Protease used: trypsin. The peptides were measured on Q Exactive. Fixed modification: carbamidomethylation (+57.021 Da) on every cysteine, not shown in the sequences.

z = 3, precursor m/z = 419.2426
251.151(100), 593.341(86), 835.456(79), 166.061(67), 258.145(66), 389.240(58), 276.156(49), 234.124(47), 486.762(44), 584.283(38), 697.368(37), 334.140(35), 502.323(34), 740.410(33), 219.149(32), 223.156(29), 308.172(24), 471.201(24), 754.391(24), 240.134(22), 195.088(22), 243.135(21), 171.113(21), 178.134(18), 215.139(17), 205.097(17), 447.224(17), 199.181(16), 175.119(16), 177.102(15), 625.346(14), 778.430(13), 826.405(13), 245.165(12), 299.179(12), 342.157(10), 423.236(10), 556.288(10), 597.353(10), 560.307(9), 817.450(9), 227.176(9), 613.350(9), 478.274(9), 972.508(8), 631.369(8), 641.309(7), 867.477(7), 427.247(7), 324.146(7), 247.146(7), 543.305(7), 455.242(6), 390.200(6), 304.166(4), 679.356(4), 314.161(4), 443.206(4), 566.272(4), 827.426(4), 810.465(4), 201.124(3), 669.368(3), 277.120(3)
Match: GIIHGFELLEK
Reliability: very strong
Competing matches: none close
Modifications: none
Mass error: +7.0 ppm
Intensity explained: 43%
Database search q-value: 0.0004
Residues whose order the peaks leave open: G1-I2, E10-K11
Labelled peaks: 171.11 is b2, 258.15 is y2-H2O, 276.16 is y2, 308.17 is internal-IHG, 334.14 is internal-GFE, 342.16 is internal-HGF, 389.24 is y3, 390.20 is internal-FEL, 447.22 is internal-GFEL, 455.24 is internal-IHGF, 471.20 is internal-HGFE, 478.27 is b5, 486.76 is y8++, 502.32 is y4, 543.31 is y9++, 597.35 is a6, 613.35 is y5-H2O, 625.35 is b6, 631.37 is y5, 754.39 is b7, 778.43 is y6, 817.45 is y7-H2O, 835.46 is y7, 867.48 is b8, 972.51 is y8